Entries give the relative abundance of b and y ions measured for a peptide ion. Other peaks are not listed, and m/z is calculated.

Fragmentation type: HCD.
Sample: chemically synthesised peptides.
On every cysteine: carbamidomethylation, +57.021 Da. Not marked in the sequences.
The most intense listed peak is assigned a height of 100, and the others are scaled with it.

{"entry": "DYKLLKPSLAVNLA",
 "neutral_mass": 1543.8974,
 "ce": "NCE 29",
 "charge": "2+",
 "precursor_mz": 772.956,
 "ions": [[203.139,29,"y2+"],[279.098,12,"b2+"],[317.182,17,"y3+"],[407.193,22,"b3+"],[416.250,3,"y4+"],[520.277,80,"b4+"],[565.334,16,"b10++"],[600.372,2,"y6+"],[614.869,24,"b11++"],[633.361,100,"b5+"],[633.911,8,"y12++"],[671.890,81,"b12++"],[715.443,5,"y13++"],[728.432,34,"b13++"],[761.456,32,"b6+"],[784.456,23,"y8+"],[858.508,2,"b7+"],[912.551,20,"y9+"],[945.540,4,"b8+"],[1025.635,18,"y10+"],[1058.625,8,"b9+"],[1129.662,24,"b10+"],[1138.719,15,"y11+"],[1228.730,34,"b11+"],[1342.773,12,"b12+"]]}

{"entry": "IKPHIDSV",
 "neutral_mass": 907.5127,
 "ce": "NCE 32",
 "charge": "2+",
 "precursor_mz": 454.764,
 "ions": [[118.086,14,"y1+"],[205.118,21,"y2+"],[242.186,12,"b2+"],[320.145,2,"y3+"],[352.708,5,"b6++"],[396.224,3,"b7++"],[398.222,3,"y7++"],[433.229,3,"y4+"],[476.298,9,"b4+"],[570.288,31,"y5+"],[589.382,1,"b5+"],[667.341,100,"y6+"],[704.409,3,"b6+"],[791.441,3,"b7+"],[795.436,16,"y7+"]]}

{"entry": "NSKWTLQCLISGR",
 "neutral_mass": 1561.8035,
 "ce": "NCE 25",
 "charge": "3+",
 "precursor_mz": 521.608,
 "ions": [[175.119,5,"y1+"],[202.082,5,"b2+"],[216.632,3,"y4++"],[232.140,7,"y2+"],[273.174,3,"y5++"],[319.172,54,"y3+"],[353.189,13,"y6++"],[365.698,6,"b6++"],[417.219,15,"y7++"],[429.727,17,"b7++"],[432.257,100,"y4+"],[509.742,27,"b8++"],[545.341,60,"y5+"],[566.284,6,"b9++"],[617.304,20,"b5+"],[681.372,15,"y11++"],[705.371,88,"y6+"],[724.888,12,"y12++"],[730.388,29,"b6+"],[833.430,20,"y7+"],[858.447,15,"b7+"],[1018.477,11,"b8+"],[1131.562,6,"b9+"]]}